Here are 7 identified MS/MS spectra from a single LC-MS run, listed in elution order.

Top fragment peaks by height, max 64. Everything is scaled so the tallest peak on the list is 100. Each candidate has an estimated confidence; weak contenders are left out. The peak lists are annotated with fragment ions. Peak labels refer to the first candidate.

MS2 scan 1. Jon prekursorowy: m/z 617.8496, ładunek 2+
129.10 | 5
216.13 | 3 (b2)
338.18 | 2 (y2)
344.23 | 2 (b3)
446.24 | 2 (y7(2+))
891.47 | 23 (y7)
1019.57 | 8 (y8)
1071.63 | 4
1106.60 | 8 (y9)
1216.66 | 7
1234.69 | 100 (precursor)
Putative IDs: {"KSKPVNKDRY": "high, 90%"}
Protein match: Small nuclear ribonucleoprotein Sm D2 (SNRPD2, P62316)
Protein positions: 86-95
Residues the ladder does not order: P4-D8, R9-Y10

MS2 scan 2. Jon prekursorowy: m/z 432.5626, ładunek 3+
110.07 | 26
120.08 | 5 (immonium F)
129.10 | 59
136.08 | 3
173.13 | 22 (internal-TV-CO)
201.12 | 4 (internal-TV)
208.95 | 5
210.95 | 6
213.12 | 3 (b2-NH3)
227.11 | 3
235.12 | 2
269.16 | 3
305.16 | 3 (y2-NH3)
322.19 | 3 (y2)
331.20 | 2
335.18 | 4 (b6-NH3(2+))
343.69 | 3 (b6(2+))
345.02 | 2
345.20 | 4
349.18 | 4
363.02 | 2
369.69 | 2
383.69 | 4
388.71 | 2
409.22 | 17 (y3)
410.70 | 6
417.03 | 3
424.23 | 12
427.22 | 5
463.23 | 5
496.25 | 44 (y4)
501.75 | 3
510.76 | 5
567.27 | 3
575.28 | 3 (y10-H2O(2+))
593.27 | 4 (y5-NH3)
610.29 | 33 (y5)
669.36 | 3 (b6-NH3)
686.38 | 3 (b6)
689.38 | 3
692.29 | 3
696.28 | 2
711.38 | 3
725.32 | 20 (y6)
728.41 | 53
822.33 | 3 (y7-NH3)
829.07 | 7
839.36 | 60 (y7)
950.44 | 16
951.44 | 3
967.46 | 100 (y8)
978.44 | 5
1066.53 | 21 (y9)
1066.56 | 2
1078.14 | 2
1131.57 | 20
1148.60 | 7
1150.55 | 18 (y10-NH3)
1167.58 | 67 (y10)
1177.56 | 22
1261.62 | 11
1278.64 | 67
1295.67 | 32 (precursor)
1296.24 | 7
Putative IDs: {"KTVKNDNSSRF": "very high, 99%"}
Residues the ladder does not order: R10-F11

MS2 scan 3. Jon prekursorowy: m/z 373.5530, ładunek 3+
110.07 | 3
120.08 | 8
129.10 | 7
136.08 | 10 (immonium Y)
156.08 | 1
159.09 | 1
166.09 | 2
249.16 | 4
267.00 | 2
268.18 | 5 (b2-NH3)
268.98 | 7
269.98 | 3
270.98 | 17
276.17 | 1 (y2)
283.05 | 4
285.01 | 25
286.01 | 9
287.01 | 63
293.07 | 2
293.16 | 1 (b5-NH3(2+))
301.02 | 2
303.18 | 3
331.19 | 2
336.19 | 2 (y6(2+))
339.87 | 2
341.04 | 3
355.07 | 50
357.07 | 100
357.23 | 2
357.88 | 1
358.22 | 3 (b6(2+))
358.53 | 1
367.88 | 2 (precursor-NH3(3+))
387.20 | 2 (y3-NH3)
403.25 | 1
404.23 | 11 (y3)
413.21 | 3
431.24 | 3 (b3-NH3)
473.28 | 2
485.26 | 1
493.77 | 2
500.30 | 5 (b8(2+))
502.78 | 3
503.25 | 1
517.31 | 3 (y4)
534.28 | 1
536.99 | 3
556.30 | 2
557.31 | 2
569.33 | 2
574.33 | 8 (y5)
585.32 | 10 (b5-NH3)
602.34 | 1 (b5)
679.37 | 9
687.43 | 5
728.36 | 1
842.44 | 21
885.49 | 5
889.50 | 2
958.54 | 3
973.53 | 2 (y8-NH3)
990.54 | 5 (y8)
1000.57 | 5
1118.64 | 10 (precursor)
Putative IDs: {"KRYPGIQRT": "very high, 99%"}
Protein match: E3 ubiquitin-protein ligase DTX3L (DTX3L, Q8TDB6)
Protein positions: 653-661
Residues the ladder does not order: R2-Y3

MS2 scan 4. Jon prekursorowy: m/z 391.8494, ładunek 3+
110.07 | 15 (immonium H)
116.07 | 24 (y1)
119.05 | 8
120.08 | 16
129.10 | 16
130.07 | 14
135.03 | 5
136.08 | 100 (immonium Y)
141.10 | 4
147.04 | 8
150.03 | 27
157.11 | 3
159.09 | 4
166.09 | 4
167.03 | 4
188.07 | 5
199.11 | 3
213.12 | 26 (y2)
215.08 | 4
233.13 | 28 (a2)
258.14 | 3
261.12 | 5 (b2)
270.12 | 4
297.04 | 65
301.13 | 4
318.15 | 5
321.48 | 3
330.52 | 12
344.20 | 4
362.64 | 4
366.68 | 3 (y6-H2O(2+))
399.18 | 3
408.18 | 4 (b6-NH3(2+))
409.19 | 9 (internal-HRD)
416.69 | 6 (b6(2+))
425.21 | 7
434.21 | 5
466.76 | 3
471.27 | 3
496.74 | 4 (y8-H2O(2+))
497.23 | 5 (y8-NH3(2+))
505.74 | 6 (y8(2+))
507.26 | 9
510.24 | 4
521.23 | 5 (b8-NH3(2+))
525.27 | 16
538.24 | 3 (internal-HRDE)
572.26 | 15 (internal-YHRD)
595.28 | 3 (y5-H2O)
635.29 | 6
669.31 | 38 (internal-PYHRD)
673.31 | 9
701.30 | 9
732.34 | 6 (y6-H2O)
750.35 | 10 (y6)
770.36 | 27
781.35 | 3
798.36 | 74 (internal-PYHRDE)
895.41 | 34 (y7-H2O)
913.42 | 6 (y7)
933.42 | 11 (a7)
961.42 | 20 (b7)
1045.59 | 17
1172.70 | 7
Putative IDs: {"YPYHRDEPP": "very high, 99%"}
Protein match: YLP motif-containing protein 1 (YLPM1, P49750)
Protein positions: 1181-1189
Residues the ladder does not order: H4-D6

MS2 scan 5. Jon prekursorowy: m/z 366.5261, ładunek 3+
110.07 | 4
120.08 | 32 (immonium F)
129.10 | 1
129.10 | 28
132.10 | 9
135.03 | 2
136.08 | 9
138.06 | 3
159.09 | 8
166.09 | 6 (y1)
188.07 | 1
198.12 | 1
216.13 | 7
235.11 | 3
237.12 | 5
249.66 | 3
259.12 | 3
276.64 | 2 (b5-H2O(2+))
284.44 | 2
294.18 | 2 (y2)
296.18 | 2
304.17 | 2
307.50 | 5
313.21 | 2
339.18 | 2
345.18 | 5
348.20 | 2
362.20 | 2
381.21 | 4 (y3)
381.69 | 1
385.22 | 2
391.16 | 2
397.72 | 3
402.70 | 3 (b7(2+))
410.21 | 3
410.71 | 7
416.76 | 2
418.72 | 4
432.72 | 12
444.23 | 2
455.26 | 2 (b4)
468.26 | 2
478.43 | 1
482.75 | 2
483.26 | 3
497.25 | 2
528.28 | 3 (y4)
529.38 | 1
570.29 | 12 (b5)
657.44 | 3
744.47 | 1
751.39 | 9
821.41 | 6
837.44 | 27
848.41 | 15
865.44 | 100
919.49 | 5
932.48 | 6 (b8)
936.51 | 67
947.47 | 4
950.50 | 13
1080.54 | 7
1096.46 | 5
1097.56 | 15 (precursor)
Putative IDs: {"[Gln->pyro-Glu]-QSKKDFSKF": "high, 90%"}
Protein match: Protein lifeguard 4 (TMBIM4, Q9HC24)
Protein positions: 144-152
Residues the ladder does not order: Q1-K4

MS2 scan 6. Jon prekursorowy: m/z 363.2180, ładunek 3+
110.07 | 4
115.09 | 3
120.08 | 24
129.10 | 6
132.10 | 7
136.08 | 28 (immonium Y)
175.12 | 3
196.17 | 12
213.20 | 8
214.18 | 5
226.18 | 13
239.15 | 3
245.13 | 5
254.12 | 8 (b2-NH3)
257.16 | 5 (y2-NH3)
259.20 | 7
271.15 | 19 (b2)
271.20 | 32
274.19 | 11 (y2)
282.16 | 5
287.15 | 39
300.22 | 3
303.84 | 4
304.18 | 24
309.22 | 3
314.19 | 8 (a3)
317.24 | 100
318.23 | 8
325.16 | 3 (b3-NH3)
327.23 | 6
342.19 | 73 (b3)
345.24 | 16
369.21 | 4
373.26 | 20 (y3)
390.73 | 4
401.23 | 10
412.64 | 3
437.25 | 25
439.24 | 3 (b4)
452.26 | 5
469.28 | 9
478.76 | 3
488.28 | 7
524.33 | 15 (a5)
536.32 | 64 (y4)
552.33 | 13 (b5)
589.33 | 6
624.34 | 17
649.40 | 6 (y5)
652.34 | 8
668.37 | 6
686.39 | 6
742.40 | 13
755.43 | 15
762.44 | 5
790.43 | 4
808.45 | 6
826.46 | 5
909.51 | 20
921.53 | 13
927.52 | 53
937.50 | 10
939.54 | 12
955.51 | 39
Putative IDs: {"NRAPIYVRV": "very high, 99%"}
Protein match: Sulfotransferase 1A3 (SULT1A3, P0DMM9)
Protein positions: 71-79
Residues the ladder does not order: N1-R2, R8-V9
Likely interfering peptide: FRPPTRAEL, 3+, precursor 362.87. Ions: 132.10 y1, 304.18 b2, 401.23 b3, 488.28 y4, 589.33 y5, 686.39 y6, 755.43 b6, 939.54 y8, 955.51 b8

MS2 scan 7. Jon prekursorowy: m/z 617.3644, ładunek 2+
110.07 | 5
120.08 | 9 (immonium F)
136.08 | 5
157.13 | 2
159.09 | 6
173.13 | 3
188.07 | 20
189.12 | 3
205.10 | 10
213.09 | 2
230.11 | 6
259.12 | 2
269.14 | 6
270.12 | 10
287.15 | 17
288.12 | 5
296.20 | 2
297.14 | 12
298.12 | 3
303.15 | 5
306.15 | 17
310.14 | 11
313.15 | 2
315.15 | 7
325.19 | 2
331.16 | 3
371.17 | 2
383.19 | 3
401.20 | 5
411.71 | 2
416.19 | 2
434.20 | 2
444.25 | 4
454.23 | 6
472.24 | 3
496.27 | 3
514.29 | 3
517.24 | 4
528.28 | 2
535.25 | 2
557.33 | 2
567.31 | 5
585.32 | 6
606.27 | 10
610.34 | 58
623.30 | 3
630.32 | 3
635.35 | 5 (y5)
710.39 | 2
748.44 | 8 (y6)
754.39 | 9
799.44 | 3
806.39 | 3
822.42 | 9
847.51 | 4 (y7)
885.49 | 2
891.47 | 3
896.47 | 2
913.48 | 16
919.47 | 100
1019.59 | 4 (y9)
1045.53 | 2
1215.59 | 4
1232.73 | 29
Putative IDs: {"LTTAVLAERLF": "high, 85%", "something else": "very low, 15%"}
Protein match: Transmembrane protein C16orf54 (C16orf54, Q6UWD8)
Protein positions: 47-57
Residues the ladder does not order: L1-T2, T3-A4, A7-F11

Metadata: Biological source: Homo sapiens. A protease was not used on the sample before the peptides were measured. Tandem mass spectra were obtained on Orbitrap Ascend.